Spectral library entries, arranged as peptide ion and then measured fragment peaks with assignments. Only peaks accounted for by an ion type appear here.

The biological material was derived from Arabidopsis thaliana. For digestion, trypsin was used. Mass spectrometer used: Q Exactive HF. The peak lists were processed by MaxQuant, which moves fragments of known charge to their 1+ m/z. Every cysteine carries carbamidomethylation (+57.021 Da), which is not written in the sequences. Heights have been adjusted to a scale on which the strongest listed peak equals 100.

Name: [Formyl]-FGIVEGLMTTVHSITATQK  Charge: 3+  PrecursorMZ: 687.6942
147.113 6 y1
176.071 2 b1
187.071 3 internal EG
201.124 6 internal TV
229.118 10 internal VE
233.092 8 b2
258.145 7 y2-NH3
275.172 5 y2
286.139 15 internal VEG
318.181 50 a3
328.166 3 b3-H2O
346.176 80 b3
376.218 7 y3
399.223 6 internal GIVE
403.201 3 internal GLMT
431.196 3 internal EGLM
445.244 22 b4
447.255 6 y4
548.304 13 y5
574.287 4 b5
585.315 4 y11-NH3++
631.305 7 b6
661.392 4 y6
735.397 4 y14-H2O++
748.419 20 y7
885.477 44 y8
984.546 13 y9
1085.595 25 y10
1186.641 39 y11
1299.672 5 y12-H2O
1317.682 44 y12
1430.765 14 y13
1487.787 78 y14
1598.816 32 y15-H2O
1616.830 74 y15
1697.889 13 y16-H2O
1715.899 100 y16
How sure: 90%

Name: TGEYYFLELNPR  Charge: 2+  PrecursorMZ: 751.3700
120.081 12 immonium F
131.082 5 a2
136.076 23 immonium Y
159.077 30 b2
175.119 8 y1
187.071 8 internal GE
233.165 17 internal FL-CO
255.145 6 y2-NH3
260.124 8 a3
261.159 24 internal FL
265.118 7 internal EY-CO
270.110 5 b3-H2O
272.172 21 y2
288.119 66 b3
293.113 11 internal EY
299.139 10 internal YY-CO
327.133 6 internal YY
350.134 9 internal GEY
386.214 17 y3
423.187 10 a4
433.171 7 b4-H2O
451.183 18 b4
499.299 27 y4
586.253 7 a5
614.241 5 b5
628.341 36 y5
741.427 59 y6
888.494 100 y7
1051.557 77 y8
1214.620 37 y9
How sure: 99%

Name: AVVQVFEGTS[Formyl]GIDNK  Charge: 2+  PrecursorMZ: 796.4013
120.081 7 immonium F
129.102 10 y1-H2O
143.118 24 a2
147.113 5 y1
171.113 47 b2
200.139 11 internal VQ-CO
228.134 67 internal VQ
244.127 3 y2-NH3
261.155 17 y2
270.180 27 b3
277.118 3 internal FE
327.202 20 internal VVQ
358.171 3 y3-H2O
376.182 19 y3
381.211 7 b4-NH3
398.240 35 b4
469.313 6 a5
480.281 4 b5-NH3
497.307 16 b5
546.289 7 y5
643.305 3 y6-H2O
661.313 9 y6
762.367 6 y7
819.385 46 y8
930.415 7 y9-H2O
931.392 3 y9-NH3
948.427 29 y9
1077.482 4 y10-H2O
1095.495 100 y10
1194.563 53 y11
1304.611 15 y12-H2O
1305.599 17 y12-NH3
1322.621 18 y12
1421.694 5 y13
How sure: 90%